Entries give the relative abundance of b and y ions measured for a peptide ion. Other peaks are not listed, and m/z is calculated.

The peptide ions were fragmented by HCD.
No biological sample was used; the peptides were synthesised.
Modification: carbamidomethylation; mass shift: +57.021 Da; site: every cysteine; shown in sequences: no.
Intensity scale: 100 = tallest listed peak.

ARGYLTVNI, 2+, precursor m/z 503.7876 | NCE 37
132.102; 29.0 = y1+ / 228.146; 11.0 = b2+ / 246.145; 32.0 = y2+ / 285.167; 3.0 = b3+ / 331.685; 7.0 = b6++ /
448.230; 21.0 = b4+ / 561.314; 42.0 = b5+ / 662.362; 100.0 = b6+ / 761.430; 32.0 = b7+ / 875.473; 28.0 = b8+

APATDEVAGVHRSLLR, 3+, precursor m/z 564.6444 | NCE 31
169.097; 26.0 = b2+ / 175.119; 8.0 = y1+ / 240.134; 7.0 = b3+ / 341.182; 2.0 = b4+ / 391.243; 1.0 = y6++ /
456.209; 2.0 = b5+ / 469.288; 4.0 = y8++ / 488.319; 1.0 = y4+ / 504.807; 10.0 = y9++ / 554.341; 15.0 = y10++ /
618.862; 29.0 = y11++ / 676.376; 35.0 = y12++ / 726.900; 77.0 = y13++ / 762.418; 100.0 = y14++ / 810.944; 15.0 = y15++

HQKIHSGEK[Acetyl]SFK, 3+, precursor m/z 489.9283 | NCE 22
147.113; 17.0 = y1+ / 266.125; 17.0 = b2+ / 322.685; 100.0 = b5++ / 366.201; 22.0 = b6++ / 381.213; 5.0 = y3+ /
412.711; 8.0 = y7++ / 459.233; 6.0 = b8++ / 481.241; 26.0 = y8++ / 544.286; 7.0 = b9++ / 587.802; 31.0 = b10++ /
601.830; 43.0 = y10++ / 661.336; 37.0 = b11++ / 665.859; 95.0 = y11++ / 737.383; 20.0 = y6+ / 824.415; 46.0 = y7+

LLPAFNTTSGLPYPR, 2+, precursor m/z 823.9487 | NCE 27
227.175; 4.0 = b2+ / 272.172; 5.0 = y2+ / 532.288; 14.0 = y4+ / 645.372; 2.0 = y5+ / 710.865; 100.0 = y13++ /
767.407; 4.0 = y14++ / 789.425; 7.0 = y7+ / 890.473; 8.0 = y8+ / 991.521; 7.0 = y9+ / 1105.564; 10.0 = y10+ /
1252.632; 10.0 = y11+ / 1323.669; 4.0 = y12+ / 1420.722; 11.0 = y13+

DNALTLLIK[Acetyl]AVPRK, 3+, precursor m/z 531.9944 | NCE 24
230.077; 23.0 = b2+ / 301.114; 15.0 = b3+ / 370.742; 1.0 = y6++ / 400.267; 6.0 = y3+ / 414.198; 2.0 = b4+ /
427.285; 3.0 = y7++ / 483.827; 10.0 = y8++ / 499.335; 3.0 = y4+ / 540.369; 18.0 = y9++ / 570.372; 5.0 = y5+ /
590.892; 100.0 = y10++ / 647.434; 54.0 = y11++ / 682.953; 59.0 = y12++ / 740.478; 5.0 = y6+ / 853.562; 4.0 = y7+ /
966.646; 2.0 = y8+

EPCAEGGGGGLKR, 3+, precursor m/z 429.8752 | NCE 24
175.119; 4.0 = y1+ / 265.674; 3.0 = y5++ / 294.185; 7.0 = y6++ / 303.214; 2.0 = y2+ / 322.696; 11.0 = y7++ /
351.206; 100.0 = y8++ / 415.728; 64.0 = y9++ / 451.246; 81.0 = y10++ / 473.319; 2.0 = y4+ / 530.341; 2.0 = y5+ /
531.261; 63.0 = y11++ / 579.788; 1.0 = y12++ / 587.362; 4.0 = y6+ / 644.384; 3.0 = y7+ / 701.405; 14.0 = y8+ /
830.448; 4.0 = y9+

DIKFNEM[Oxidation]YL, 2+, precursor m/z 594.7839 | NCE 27
132.102; 37.0 = y1+ / 229.118; 28.0 = b2+ / 295.165; 100.0 = y2+ / 357.213; 8.0 = b3+ / 374.187; 14.0 = b6++ /
442.201; 15.0 = y3+ / 447.705; 53.0 = b7++ / 504.282; 11.0 = b4+ / 529.237; 4.0 = b8++ / 571.243; 4.0 = y4+ /
618.325; 12.0 = b5+ / 685.286; 3.0 = y5+ / 747.367; 35.0 = b6+ / 832.355; 5.0 = y6+ / 894.403; 67.0 = b7+ /
960.450; 36.0 = y7+ / 1057.466; 20.0 = b8+

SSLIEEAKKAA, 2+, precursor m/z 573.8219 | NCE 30
161.092; 17.2 = y2+ / 175.071; 24.1 = b2+ / 288.155; 72.4 = b3+ / 289.187; 24.1 = y3+ / 401.239; 20.7 = b4+ /
417.282; 10.3 = y4+ / 430.248; 24.1 = y8++ / 486.790; 62.1 = y9++ / 488.319; 17.2 = y5+ / 529.298; 89.6 = b10++ /
530.306; 41.4 = y10++ / 617.362; 27.6 = y6+ / 746.404; 100.0 = y7+ / 859.488; 51.7 = y8+ / 972.572; 10.3 = y9+ /
986.552; 10.3 = b9+

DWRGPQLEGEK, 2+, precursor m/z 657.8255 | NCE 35
147.113; 52.0 = y1+ / 276.155; 9.0 = y2+ / 302.114; 6.0 = b2+ / 333.177; 51.0 = y3+ / 370.677; 5.0 = b6++ /
427.219; 4.0 = b7++ / 458.215; 14.0 = b3+ / 462.219; 17.0 = y4+ / 507.272; 3.0 = y9++ / 515.236; 4.0 = b4+ /
520.251; 2.0 = b9++ / 575.304; 11.0 = y5+ / 600.312; 100.0 = y10++ / 612.289; 2.0 = b5+ / 703.362; 1.0 = y6+ /
740.347; 26.0 = b6+ / 800.415; 4.0 = y7+ / 853.432; 15.0 = b7+ / 857.436; 14.0 = y8+ / 982.474; 24.0 = b8+ /
1013.537; 3.0 = y9+ / 1039.496; 15.0 = b9+ / 1168.538; 15.0 = b10+